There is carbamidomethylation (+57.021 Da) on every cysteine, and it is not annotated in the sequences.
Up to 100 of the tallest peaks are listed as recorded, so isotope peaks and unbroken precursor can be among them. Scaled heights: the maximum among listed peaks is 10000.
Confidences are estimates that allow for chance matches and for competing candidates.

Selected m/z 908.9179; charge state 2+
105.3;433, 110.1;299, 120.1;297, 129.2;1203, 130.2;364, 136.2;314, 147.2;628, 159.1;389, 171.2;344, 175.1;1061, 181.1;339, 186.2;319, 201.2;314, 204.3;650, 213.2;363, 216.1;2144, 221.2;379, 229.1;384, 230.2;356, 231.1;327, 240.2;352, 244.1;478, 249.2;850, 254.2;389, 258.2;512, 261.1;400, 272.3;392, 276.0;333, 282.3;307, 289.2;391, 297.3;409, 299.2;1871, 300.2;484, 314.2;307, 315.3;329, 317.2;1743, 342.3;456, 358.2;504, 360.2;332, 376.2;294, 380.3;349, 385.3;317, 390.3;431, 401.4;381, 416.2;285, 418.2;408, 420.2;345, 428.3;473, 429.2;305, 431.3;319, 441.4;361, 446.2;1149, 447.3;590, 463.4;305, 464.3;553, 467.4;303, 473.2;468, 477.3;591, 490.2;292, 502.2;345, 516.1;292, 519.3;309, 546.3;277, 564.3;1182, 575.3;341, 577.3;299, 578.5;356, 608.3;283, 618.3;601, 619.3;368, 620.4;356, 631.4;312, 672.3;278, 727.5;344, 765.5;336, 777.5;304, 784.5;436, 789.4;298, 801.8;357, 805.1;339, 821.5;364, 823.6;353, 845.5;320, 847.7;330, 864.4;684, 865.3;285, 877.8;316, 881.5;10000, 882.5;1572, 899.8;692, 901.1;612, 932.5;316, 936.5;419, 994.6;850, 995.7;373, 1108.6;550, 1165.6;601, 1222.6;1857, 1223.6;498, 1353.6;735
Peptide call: SQTFMGGNIPGYSSTNR
Confidence in the match: 0.99
Modifications: none
Molecular formula: C76H117N23O27S
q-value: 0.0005
Neutral mass: 1815.821 Da
Interpreted peaks: Imm-F = 120.1; Imm-Y = 136.2; y1 = 175.1; b2 = 216.1; y2-NH3 = 272.3; b3-H2O = 299.2; b3 = 317.2; y3 = 390.3; b4-H2O = 446.2; b4 = 464.3; y4 = 477.3; y5 = 564.3; b5-H2O = 577.3; y6 = 727.5; y7 = 784.5; y8 = 881.5; y8 iso1 = 882.5; b9 = 936.5; y9 = 994.6; y9 iso1 = 995.7; y10 = 1108.6; y11 = 1165.6; y12 = 1222.6; y12 iso1 = 1223.6; y13 = 1353.6

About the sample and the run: Sample conditions: organism: Salmonella enterica serovar Typhimurium; material: cells; medium: M9CA medium with glucose. Peptides were produced with trypsin as the protease. The experiment used Orbitrap Fusion Lumos as its mass spectrometer. MS2 resolution: low (0.5 m/z tolerance).